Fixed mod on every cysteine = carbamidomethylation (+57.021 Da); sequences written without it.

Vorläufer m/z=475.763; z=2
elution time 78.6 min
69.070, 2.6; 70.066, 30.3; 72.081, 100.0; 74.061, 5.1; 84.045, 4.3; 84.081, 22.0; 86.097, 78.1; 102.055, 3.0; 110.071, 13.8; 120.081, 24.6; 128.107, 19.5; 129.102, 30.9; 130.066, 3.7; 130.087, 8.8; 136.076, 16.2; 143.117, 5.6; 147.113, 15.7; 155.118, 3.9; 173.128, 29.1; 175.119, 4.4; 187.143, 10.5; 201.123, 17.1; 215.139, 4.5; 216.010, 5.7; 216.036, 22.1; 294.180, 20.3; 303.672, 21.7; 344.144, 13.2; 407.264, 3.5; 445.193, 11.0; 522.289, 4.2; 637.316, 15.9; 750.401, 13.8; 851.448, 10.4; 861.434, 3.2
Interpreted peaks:
72.081,imm V
74.061,imm T
84.081,imm K-17
86.097,imm L/I
120.081,imm F
129.102,y1-18
130.087,y1-17
147.113,y1
173.128,a2
187.143,internal TI-28
201.123,b2
215.139,internal TI
294.180,y2
344.144,internal IDD
407.264,y3
445.193,internal TIDD
522.289,y4
637.316,y5
750.401,y6
851.448,y7
Leading candidate: VTIDDIFK
Confidence: 99%
Molecular formula: C44H71N9O14
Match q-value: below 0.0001
Protein match: Bacitracin synthetase 1 BacA (bacA1, Q8DTJ5)
Organism: Streptococcus mutans

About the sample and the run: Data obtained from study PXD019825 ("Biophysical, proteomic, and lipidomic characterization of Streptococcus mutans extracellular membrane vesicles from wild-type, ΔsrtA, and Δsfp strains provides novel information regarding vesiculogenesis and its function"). This one is from Streptococcus mutans serotype C. Sample details: material: cytoplasmic membrane; medium: Terleckyj defined medium; genotype: wild type. The sample was digested using trypsin. Instrument for these spectra: Q Exactive HF.